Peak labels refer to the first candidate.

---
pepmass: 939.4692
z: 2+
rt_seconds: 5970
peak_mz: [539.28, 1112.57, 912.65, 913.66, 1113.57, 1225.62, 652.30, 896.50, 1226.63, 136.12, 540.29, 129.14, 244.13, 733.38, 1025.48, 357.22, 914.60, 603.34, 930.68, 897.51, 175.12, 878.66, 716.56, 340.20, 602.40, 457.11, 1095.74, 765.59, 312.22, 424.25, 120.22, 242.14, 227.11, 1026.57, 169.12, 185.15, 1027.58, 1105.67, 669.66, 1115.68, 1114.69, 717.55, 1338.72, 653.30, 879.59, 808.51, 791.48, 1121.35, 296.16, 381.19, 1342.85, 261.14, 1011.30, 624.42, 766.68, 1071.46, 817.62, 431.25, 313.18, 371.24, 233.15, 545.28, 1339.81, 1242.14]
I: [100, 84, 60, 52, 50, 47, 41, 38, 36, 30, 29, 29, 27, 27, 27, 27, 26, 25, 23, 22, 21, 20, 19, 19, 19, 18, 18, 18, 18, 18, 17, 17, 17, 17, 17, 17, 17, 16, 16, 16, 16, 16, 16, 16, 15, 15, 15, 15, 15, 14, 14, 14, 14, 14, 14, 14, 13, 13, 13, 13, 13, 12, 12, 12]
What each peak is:
897.51 → y7
1026.57 → y8 +E
1113.57 → y9 +S
1226.63 → y10 +L
296.16 → b3 +[-17.0265]-QAL
424.25 → b4 +Q
539.28 → b5 +D
652.30 → b6 +L
129.14 → y1-H2O
242.14 → y2-H2O
624.42 → a6
930.68 → prec-H2O^2
136.12 → Y immonium
540.29 → b5 13C
653.30 → b6 13C
1114.69 → y9 13C
Suggested sequence: [-17.0265]-QALQDLLSEYM[+15.9949]NNVLK (probable)
Mods: cyclisation to pyroglutamate on the N-terminus and oxidation on M11
Monoisotopic mass: 1876.9241 Da
Backbone bonds with an ion: 7 of 15
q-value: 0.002

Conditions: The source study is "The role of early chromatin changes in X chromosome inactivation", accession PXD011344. Species of origin: Mus musculus. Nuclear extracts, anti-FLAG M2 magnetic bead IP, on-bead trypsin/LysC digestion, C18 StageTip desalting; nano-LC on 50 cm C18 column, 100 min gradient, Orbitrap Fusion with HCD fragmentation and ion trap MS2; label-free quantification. Sample conditions: strain: TX1072 female embryonic stem cell line or derived clone; material: embryonic stem cell nuclear extract; extract: anti-FLAG immunoprecipitation, on-bead digest. Enzymatic digestion was performed using trypsin. The spectra come from Orbitrap Fusion, and fragmentation was by HCD. Expect fragment mass errors of up to 0.5 m/z.